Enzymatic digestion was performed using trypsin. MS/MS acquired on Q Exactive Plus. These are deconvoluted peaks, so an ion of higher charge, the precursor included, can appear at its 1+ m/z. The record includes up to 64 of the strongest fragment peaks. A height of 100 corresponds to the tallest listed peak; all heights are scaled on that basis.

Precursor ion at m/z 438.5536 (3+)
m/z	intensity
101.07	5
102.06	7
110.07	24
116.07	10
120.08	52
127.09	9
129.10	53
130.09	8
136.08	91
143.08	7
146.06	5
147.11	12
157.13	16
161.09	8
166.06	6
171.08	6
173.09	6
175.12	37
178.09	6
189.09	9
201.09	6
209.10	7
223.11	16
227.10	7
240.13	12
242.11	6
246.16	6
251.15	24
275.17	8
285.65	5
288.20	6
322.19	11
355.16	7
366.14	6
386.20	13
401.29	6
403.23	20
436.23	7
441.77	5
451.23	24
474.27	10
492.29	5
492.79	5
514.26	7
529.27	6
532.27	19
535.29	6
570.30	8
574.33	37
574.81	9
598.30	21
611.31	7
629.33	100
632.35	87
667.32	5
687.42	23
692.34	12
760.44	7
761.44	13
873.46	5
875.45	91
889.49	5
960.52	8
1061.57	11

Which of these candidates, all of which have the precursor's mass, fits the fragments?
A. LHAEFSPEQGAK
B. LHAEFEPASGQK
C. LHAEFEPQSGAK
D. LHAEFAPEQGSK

LHAEFSPEQGAK, labeled A.

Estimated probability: 99%
What each peak is: imm(Q) at 101.07, imm(E) at 102.06, imm(H) at 110.07, imm(F) at 120.08, y1-H2O at 129.10, y1-NH3 at 130.09, y1 at 147.11, b2 at 251.15, y3 at 275.17, b3 at 322.19, int PEQ at 355.16, y4-NH3 at 386.20, y4 at 403.23, b4 at 451.23, y5-H2O at 514.26, y5 at 532.27, a5 at 570.30, b5 at 598.30, y6-H2O at 611.31, y6 at 629.33, b6-H2O at 667.32